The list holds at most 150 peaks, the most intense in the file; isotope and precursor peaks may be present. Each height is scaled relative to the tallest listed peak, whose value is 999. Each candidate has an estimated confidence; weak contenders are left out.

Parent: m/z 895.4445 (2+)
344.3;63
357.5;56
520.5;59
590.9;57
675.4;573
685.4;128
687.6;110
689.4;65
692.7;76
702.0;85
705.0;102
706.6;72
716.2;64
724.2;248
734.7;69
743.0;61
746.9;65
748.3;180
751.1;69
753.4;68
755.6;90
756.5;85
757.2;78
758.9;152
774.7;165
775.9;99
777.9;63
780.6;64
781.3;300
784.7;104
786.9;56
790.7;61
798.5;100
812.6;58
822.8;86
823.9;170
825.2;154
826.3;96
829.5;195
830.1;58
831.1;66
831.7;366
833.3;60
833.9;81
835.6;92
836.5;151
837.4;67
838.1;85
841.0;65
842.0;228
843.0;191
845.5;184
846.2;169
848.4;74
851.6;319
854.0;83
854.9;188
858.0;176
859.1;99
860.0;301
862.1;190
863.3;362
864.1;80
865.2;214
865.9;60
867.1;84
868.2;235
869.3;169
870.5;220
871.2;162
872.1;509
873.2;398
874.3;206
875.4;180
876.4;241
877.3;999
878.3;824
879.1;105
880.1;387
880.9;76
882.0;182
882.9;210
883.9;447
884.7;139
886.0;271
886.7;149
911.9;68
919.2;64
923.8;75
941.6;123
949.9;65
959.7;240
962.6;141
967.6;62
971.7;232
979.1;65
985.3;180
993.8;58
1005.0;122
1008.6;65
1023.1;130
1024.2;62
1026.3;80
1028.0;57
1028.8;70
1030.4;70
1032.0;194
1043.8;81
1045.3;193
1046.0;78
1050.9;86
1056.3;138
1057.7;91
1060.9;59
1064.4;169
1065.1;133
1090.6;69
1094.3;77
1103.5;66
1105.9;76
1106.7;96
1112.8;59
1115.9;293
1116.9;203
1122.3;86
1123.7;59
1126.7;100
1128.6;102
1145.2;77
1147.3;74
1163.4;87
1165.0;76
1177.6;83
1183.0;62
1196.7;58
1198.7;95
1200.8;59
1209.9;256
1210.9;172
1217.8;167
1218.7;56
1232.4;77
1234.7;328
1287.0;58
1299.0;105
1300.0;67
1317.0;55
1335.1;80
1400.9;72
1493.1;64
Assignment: TELLVQM[Oxidation]QGVGNNDQK, 0.90
PTMs: oxidation on M7
Elemental formula: C73H124N22O28S
Precursor error: +3.8 ppm
Matched intensity: 14%
Backbone bonds with an ion: 7 of 15
Neutral mass: 1788.874 Da
Order not fixed by the main ion series: T1-L3, L4-V5, M7-G9, G11-N12, D14-K16
Matched peaks: 344.3 b3, 675.4 y6, 724.2 y13^2+, 774.7 y7, 831.7 y8 or b7, 886.7 precursor-18^2+, 941.6 b8-18 or y9-18, 959.7 y9 or b8, 1106.7 y10, 1115.9 b10, 1116.9 b10 13C, 1234.7 y11, 1287.0 b12, 1400.9 b13

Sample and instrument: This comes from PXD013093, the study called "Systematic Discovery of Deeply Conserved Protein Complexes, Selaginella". This sample is of Selaginella moellendorffii origin. Sample details: run type: fraction series; material: green tissue; extract: native protein extract, size exclusion chromatography; fraction: SEC fraction 20. Cleaved with trypsin. Spectra from Orbitrap Fusion Lumos. The fragment scans are low resolution (about ±0.5 m/z).